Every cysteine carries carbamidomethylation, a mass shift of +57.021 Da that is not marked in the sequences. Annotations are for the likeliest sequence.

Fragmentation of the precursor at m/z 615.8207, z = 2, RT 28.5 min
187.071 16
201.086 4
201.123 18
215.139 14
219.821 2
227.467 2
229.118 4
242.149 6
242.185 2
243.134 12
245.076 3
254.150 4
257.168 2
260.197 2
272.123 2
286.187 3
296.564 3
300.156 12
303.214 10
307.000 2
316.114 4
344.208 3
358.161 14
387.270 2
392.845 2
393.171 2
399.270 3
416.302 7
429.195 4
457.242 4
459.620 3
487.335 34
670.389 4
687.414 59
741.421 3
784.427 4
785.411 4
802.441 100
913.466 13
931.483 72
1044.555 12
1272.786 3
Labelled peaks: 187.07: b2, 201.09: internal AE, 201.12: internal DL-28, 215.14: internal LE-28, 229.12: internal DL, 242.19: internal LK, 243.13: internal LE, 245.08: internal ED, 272.12: internal AEA, 286.19: y2-17, 300.16: b3, 303.21: y2, 316.11: internal EDA, 344.21: y6^2+, 358.16: internal DLE, 399.27: y3-17, 416.30: y3, 429.20: b4, 457.24: y8-18^2+, 487.34: y4, 670.39: y6-17, 687.41: y6, 784.43: y7-18, 785.41: y7-17, 802.44: y7, 913.47: y8-18, 931.48: y8
Putative peptide: ADLEDAEALKR - 99%
Mods: none | Calculated mass: 1229.6252 Da | Error: +1.4 ppm | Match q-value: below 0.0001 | Protein: Paraflagellar rod protein 2C (LMXM_16_1430, E9AQV6) | Protein positions: 376-386 | Taxon: Leishmania mexicana | Stretches of unproven order: A1-D2, A6-E7, K10-R11

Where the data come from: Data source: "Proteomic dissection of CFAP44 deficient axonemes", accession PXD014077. Sample origin: Leishmania mexicana MHOM/GT/2001/U1103. Recorded for this sample: strain: MHOM/GT/2001/U1103 Cas9 T7; material: flagellar skeletons (axonemes) of promastigotes; genotype: parental (Cas9 T7); extract: detergent- and salt-insoluble flagellar skeleton fraction. Digestion: trypsin. Instrument: Q Exactive, HCD.